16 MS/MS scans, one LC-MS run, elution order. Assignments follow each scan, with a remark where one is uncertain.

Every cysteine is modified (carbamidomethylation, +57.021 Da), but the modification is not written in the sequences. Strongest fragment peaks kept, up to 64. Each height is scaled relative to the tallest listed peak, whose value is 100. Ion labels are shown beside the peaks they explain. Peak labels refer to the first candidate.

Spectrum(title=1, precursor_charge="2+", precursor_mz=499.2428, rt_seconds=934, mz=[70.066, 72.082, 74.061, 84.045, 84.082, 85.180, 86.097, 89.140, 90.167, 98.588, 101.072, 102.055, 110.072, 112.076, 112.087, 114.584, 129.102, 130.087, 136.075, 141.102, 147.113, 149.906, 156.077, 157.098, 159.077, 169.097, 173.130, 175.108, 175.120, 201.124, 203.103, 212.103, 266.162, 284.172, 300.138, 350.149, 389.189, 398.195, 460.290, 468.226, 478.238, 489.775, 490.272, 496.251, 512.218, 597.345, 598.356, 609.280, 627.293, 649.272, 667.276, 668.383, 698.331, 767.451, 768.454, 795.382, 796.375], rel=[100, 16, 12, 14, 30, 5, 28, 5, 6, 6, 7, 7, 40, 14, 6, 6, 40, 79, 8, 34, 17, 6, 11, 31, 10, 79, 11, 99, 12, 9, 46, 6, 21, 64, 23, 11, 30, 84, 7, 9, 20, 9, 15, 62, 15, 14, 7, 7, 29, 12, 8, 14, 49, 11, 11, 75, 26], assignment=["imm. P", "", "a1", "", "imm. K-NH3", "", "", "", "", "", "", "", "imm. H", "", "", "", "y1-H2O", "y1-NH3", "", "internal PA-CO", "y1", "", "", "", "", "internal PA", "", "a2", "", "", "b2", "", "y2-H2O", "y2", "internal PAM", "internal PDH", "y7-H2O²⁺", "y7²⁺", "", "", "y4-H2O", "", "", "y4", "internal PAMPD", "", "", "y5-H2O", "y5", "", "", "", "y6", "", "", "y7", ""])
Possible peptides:
#1 TTPAMPDHK (secure, 99%)
Elemental formula: C42H68N12O14S | Bonds covered: 6 of 8 | Protein's organism: Anaerostipes caccae

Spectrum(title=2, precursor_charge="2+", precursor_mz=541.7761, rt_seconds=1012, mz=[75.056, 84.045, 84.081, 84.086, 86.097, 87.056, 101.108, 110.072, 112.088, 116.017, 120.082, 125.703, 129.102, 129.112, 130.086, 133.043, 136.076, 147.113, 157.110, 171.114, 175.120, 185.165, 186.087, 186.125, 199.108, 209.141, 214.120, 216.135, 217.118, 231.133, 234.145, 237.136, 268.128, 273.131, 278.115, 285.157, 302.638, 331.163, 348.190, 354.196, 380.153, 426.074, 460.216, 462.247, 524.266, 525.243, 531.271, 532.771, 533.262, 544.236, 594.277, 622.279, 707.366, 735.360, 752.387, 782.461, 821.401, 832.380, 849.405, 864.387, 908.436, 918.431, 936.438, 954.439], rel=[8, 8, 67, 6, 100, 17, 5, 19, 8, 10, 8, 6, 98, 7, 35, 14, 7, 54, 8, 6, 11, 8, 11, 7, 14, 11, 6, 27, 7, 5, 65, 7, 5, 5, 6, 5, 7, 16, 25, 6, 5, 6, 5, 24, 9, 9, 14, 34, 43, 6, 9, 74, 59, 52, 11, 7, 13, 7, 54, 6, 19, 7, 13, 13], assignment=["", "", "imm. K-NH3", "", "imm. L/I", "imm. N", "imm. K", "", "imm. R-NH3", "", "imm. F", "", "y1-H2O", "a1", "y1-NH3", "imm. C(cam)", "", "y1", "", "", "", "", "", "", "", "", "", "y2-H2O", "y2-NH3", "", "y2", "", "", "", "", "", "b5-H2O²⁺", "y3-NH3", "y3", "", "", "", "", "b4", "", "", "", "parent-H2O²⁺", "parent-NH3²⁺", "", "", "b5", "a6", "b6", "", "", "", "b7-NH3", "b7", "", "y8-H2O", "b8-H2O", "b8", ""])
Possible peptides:
#1 RGFTCINSK (secure, 99%)
Elemental formula: C45H75N15O14S | Bonds covered: 5 of 8 | Protein's organism: Anaerostipes caccae

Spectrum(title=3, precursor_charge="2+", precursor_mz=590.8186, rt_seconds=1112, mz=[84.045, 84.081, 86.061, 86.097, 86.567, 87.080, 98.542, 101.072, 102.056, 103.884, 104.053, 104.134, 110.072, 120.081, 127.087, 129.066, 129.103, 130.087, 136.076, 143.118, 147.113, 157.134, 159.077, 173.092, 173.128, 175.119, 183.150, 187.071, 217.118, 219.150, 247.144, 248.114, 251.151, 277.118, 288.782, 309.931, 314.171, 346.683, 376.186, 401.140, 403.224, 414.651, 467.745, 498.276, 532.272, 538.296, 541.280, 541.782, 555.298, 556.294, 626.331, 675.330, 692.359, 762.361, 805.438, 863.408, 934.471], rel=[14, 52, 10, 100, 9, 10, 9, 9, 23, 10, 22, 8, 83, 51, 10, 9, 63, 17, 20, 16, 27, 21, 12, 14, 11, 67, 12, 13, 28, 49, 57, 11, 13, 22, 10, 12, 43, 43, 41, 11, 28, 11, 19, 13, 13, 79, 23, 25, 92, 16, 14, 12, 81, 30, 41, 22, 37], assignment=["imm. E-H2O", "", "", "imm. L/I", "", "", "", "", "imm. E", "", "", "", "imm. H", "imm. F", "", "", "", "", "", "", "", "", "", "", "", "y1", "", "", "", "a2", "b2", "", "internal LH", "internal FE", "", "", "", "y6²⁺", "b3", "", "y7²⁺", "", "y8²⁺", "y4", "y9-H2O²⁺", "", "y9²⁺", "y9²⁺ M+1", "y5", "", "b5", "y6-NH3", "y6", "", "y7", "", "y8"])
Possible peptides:
#1 VFELHGSVHR (secure, 99%)
Elemental formula: C53H81N17O14 | Bonds covered: 7 of 9 | Protein's organism: Anaerostipes caccae

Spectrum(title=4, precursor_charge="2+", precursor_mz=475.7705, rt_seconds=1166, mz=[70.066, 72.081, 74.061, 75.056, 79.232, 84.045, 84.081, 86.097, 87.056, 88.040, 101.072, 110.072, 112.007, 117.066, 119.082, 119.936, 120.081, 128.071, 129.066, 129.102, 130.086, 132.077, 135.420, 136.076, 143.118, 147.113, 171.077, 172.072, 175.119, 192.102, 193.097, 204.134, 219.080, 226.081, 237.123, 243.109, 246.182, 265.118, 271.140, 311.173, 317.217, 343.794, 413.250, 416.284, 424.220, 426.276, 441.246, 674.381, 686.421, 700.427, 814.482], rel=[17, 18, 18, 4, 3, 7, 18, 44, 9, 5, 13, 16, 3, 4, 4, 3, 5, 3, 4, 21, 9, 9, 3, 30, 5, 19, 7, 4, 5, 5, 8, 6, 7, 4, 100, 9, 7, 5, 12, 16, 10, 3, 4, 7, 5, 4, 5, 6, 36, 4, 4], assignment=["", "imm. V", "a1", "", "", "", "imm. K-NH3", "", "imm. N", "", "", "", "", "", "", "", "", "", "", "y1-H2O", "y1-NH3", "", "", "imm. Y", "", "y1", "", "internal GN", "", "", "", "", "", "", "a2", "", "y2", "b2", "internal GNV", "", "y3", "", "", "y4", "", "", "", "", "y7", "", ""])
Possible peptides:
#1 TYGNVVAVK (secure, 99%)
Elemental formula: C43H71N11O13 | Bonds covered: 5 of 8 | Protein's organism: Anaerostipes caccae

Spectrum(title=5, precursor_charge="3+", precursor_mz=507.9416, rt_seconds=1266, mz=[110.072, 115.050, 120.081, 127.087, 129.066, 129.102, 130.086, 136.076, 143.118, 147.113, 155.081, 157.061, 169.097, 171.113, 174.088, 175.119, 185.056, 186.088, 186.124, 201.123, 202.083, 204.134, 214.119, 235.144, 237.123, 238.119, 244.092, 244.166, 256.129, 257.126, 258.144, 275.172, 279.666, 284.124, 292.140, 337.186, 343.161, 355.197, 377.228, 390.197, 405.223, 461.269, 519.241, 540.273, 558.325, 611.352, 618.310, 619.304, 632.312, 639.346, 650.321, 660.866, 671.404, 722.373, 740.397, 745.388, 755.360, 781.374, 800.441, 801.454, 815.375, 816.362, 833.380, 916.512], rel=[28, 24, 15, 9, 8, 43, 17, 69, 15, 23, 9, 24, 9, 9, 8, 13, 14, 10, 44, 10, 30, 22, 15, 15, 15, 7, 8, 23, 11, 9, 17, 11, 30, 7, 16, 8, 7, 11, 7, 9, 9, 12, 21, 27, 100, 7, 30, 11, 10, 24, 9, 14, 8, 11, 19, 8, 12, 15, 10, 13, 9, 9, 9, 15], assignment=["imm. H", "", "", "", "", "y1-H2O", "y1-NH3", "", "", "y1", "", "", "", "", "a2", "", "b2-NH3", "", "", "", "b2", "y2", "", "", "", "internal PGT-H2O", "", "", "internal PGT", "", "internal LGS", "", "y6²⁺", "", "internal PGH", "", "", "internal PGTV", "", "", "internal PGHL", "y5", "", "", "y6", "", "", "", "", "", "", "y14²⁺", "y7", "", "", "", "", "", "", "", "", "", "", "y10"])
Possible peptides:
#1 SNPGHLGSTIPGTVGK (probable, 90%)
Elemental formula: C65H108N20O22 | Bonds covered: 7 of 15 | Protein's organism: Anaerostipes caccae
Apparently also in the isolation window: KGPEGAVTYVEDQK, charge 3, m/z 507.59; its peaks: b2 186.124, y2 275.172, y3 390.197, y4 519.241, y5 618.310, b7 639.346, b8 740.397, y6 781.374

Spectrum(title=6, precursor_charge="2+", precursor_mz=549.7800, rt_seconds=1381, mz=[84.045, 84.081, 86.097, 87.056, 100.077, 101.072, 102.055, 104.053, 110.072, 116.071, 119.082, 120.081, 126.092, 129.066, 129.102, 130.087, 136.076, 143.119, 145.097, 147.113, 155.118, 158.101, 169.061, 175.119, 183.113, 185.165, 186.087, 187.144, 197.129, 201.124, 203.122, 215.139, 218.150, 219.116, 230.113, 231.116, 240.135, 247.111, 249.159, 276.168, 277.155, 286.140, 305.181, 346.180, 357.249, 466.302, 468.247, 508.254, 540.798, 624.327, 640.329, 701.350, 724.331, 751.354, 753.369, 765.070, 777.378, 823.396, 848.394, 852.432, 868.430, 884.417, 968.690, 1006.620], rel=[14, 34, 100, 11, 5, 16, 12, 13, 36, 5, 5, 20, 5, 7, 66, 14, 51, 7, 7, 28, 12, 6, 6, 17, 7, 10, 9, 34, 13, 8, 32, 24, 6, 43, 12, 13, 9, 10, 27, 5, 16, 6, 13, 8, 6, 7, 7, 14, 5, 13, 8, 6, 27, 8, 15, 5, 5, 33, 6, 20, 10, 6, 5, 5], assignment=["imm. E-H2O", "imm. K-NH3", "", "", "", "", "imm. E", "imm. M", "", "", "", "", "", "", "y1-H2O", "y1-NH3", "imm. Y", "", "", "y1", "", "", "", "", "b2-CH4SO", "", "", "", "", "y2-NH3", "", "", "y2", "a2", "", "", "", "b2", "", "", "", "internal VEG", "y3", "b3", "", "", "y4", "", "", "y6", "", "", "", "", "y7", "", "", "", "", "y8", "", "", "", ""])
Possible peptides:
#1 M[Oxidation]VVEGVYSAK (secure, 99%)
Elemental formula: C48H79N11O16S | Bonds covered: 7 of 9 | Protein's organism: Anaerostipes caccae

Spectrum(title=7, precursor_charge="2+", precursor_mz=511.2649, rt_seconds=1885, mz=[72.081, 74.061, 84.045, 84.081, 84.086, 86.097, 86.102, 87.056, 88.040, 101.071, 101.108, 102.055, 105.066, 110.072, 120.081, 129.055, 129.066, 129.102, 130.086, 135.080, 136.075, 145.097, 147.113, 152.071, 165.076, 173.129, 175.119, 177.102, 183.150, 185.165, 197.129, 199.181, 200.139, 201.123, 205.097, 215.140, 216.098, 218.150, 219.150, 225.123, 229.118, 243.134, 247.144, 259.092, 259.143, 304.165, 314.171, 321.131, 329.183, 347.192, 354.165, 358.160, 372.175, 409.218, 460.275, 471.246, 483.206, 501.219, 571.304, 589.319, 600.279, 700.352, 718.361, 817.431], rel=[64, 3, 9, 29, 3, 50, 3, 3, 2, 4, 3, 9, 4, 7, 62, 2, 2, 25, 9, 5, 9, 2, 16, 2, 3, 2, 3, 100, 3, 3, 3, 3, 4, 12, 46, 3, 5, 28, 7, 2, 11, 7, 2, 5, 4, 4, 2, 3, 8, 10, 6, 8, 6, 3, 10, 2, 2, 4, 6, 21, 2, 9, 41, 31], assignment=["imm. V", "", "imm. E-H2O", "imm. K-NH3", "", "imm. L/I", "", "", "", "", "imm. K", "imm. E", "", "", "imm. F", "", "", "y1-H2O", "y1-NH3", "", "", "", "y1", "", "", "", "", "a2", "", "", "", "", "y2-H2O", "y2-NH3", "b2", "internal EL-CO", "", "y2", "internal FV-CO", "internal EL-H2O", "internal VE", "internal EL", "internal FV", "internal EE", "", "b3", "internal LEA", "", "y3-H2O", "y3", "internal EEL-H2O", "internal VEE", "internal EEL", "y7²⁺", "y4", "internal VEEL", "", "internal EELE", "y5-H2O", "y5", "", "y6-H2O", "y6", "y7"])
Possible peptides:
#1 GFVEELEAK (secure, 99%)
Elemental formula: C46H72N10O16 | Bonds covered: 7 of 8 | Protein's organism: Anaerostipes caccae

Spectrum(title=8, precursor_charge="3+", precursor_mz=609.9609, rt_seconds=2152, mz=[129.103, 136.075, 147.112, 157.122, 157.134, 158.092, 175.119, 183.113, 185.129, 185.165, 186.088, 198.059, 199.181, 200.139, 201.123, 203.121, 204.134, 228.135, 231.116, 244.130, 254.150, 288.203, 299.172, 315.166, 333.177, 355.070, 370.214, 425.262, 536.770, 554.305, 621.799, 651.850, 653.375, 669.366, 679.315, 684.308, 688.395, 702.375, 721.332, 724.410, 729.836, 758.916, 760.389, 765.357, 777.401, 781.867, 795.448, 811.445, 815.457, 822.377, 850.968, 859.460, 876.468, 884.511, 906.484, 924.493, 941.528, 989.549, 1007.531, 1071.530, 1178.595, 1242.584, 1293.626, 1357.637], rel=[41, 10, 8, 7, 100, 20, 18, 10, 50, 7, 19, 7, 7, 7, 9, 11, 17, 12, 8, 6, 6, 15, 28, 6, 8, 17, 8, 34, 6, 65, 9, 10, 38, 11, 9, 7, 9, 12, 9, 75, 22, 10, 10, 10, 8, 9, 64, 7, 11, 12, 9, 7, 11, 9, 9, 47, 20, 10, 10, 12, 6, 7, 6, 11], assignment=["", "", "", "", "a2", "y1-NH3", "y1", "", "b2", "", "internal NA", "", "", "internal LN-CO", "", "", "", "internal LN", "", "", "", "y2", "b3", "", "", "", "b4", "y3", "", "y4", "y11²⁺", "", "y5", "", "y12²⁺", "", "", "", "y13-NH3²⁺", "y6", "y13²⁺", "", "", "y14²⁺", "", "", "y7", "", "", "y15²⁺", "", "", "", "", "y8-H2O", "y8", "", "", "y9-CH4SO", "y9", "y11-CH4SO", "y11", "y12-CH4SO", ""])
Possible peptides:
#1 ALNATDGNM[Oxidation]EAAVEHLR (secure, 99%)
Elemental formula: C74H122N24O28S | Bonds covered: 14 of 16 | Protein's organism: Anaerostipes caccae

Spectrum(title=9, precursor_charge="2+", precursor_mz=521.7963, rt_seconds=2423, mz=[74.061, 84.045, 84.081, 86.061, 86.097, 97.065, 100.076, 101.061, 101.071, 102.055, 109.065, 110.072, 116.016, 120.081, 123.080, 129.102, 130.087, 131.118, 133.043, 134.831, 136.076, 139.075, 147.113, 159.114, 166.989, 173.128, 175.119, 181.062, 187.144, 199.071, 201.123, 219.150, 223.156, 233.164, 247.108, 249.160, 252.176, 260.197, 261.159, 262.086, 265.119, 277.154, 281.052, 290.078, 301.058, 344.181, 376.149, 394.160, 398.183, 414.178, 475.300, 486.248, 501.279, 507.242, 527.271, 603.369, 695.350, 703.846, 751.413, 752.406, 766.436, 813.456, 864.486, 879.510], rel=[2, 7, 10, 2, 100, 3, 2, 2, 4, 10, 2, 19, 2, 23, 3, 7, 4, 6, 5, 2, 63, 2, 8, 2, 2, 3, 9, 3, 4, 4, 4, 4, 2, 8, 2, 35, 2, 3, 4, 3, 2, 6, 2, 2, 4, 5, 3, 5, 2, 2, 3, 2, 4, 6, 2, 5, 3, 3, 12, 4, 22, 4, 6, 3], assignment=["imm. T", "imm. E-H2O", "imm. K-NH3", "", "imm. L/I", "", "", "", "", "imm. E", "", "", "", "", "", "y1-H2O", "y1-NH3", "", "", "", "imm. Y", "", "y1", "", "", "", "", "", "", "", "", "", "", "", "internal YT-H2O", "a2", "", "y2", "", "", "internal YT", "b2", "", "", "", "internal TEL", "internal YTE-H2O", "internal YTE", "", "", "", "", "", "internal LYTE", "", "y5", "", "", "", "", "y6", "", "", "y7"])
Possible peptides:
#1 YLYTELLK (probable, 95%)
Elemental formula: C51H79N9O14 | Bonds covered: 5 of 7 | Protein's organism: Anaerostipes caccae

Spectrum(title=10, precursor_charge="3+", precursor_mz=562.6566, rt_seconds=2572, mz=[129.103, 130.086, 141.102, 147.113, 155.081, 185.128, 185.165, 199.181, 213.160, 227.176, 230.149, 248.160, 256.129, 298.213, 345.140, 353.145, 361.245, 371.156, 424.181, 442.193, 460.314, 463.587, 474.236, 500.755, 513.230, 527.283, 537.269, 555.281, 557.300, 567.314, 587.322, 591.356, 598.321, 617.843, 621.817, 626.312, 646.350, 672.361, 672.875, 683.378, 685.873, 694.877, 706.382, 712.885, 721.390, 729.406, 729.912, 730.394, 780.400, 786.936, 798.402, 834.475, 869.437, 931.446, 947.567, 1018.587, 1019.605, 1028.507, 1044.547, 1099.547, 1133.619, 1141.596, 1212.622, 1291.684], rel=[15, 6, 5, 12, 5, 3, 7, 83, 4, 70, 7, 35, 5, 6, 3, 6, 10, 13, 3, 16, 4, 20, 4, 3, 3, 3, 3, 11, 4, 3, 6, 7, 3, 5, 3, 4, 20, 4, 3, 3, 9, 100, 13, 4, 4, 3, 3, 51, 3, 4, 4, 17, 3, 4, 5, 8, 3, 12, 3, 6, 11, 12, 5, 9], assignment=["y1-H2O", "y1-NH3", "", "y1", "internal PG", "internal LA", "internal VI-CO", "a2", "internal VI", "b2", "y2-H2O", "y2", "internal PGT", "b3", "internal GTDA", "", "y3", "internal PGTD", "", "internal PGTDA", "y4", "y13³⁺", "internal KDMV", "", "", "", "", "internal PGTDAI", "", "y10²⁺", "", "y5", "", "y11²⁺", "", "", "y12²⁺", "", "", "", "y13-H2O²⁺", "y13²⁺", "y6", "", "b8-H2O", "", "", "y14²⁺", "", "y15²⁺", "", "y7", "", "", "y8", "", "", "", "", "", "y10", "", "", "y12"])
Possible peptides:
#1 LLAPGTDAIKDMVITK (secure, 99%)
Elemental formula: C75H132N18O23S | Bonds covered: 14 of 15 | Protein's organism: Anaerostipes caccae

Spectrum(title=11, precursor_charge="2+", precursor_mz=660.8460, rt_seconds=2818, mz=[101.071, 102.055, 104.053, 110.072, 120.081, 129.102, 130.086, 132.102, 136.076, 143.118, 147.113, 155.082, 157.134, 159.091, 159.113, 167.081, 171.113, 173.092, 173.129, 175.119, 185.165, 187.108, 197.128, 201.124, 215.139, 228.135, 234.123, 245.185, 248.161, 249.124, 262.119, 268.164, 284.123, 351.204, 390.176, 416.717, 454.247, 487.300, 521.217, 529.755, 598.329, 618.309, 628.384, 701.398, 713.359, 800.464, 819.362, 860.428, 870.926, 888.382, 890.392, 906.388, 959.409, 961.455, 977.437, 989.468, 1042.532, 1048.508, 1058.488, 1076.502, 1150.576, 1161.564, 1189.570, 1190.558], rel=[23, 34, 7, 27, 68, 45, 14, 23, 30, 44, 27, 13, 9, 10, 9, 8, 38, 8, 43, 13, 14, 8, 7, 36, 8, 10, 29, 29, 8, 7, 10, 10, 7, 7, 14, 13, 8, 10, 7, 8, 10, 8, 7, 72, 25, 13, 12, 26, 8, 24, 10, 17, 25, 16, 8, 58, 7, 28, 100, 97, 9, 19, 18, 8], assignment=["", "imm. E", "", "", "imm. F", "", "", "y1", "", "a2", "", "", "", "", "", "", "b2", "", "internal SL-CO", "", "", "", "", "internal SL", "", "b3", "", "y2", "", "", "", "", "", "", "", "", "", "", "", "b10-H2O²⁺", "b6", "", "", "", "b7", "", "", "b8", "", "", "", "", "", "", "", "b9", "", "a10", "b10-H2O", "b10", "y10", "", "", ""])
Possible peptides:
#1 VAGVRDDFESLL (secure, 99%)
Elemental formula: C58H93N15O20 | Bonds covered: 8 of 11 | Protein's organism: Anaerostipes caccae

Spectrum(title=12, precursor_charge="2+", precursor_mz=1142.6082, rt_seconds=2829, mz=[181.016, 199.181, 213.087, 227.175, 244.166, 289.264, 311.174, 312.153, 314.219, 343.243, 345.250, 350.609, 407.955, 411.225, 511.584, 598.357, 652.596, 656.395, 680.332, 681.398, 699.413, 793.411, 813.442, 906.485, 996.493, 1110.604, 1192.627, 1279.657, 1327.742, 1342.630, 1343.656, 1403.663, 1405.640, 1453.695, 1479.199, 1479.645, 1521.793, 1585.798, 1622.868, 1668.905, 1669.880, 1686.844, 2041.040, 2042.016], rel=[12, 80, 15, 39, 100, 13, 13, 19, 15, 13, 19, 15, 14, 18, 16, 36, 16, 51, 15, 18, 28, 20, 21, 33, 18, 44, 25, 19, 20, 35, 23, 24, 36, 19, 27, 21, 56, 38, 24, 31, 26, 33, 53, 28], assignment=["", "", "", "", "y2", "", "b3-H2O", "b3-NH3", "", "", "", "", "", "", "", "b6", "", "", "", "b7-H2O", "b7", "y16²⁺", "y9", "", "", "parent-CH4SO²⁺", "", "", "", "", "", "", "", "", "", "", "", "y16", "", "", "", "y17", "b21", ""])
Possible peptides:
#1 AKELGVTPM[Oxidation]ATWVAGALGGVDPK (uncertain, 60%)

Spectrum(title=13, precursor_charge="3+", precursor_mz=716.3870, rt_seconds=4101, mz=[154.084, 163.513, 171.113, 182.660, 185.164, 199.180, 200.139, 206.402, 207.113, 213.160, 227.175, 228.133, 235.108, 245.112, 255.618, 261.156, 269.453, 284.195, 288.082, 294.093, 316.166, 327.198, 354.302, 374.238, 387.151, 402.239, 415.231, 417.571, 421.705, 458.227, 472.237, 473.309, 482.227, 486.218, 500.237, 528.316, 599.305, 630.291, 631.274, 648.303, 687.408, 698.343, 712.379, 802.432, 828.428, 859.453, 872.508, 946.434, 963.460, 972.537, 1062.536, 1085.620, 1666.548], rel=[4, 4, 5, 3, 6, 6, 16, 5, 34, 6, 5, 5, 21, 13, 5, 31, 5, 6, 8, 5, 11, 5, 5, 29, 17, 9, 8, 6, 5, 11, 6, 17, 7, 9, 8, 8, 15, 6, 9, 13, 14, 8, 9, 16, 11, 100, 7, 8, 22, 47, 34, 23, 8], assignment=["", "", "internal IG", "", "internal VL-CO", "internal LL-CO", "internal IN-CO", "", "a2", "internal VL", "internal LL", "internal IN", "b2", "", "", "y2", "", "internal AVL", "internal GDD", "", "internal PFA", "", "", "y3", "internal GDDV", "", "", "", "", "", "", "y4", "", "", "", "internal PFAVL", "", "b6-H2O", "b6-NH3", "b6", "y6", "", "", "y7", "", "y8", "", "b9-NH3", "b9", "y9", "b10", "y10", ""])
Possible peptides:
#1 SFIGNEPFAVLLGDDVVINK (secure, 99%)
Elemental formula: C99H155N23O30 | Bonds covered: 11 of 19 | Protein's organism: Anaerostipes caccae

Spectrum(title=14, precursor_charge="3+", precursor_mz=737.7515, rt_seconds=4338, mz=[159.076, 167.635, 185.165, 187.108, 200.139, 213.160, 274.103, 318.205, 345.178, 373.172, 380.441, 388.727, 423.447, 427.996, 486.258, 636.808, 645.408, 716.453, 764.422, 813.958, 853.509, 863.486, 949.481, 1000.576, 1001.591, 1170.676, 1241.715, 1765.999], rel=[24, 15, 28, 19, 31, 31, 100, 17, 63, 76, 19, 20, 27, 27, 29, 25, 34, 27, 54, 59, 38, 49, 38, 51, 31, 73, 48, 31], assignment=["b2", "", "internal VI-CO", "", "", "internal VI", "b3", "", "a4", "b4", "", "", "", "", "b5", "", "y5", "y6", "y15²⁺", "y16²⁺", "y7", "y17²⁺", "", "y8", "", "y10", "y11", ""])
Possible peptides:
#1 SADVIVVGTGAAGLFHALFLPR (secure, 99%)
Elemental formula: C103H163N27O27 | Bonds covered: 12 of 21 | Protein's organism: Anaerostipes caccae

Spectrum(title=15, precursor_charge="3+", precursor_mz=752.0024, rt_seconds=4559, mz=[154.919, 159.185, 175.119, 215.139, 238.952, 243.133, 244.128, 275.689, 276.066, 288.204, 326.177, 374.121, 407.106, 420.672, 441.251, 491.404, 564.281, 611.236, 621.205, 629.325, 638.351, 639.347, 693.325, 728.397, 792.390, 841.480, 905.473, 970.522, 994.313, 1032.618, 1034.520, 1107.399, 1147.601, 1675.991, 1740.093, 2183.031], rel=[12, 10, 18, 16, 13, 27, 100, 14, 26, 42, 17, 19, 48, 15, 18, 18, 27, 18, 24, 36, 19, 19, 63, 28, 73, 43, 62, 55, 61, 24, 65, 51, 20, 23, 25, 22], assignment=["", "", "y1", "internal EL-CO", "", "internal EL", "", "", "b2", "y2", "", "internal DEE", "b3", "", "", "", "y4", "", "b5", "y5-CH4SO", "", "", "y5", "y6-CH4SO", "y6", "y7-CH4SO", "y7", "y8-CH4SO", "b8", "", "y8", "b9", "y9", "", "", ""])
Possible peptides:
#1 CDMVDDEELLELVEM[Oxidation]EIR (secure, 99%)
Elemental formula: C92H152N22O37S3 | Bonds covered: 12 of 17 | Protein's organism: Anaerostipes caccae

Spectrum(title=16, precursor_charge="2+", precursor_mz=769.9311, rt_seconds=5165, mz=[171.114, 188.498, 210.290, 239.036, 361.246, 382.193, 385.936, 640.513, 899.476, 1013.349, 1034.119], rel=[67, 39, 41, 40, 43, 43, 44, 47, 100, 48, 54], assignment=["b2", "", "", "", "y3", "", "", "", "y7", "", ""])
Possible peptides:
#1 GLLNELYDLFTLK (probable, 90%)
Elemental formula: C73H115N15O21 | Bonds covered: 3 of 12 | Protein's organism: Anaerostipes caccae

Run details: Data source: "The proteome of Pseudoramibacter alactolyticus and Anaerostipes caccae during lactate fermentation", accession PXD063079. Species in the dataset: Anaerostipes caccae and Pseudoramibacter alactolyticus. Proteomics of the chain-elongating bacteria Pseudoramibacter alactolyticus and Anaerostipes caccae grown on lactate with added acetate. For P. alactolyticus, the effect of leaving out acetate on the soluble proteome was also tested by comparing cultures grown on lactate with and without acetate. Sample conditions: material: cells; time: mid-exponential phase. Enzymatic digestion was performed using trypsin. Note that the data were acquired on Q Exactive with HCD fragmentation.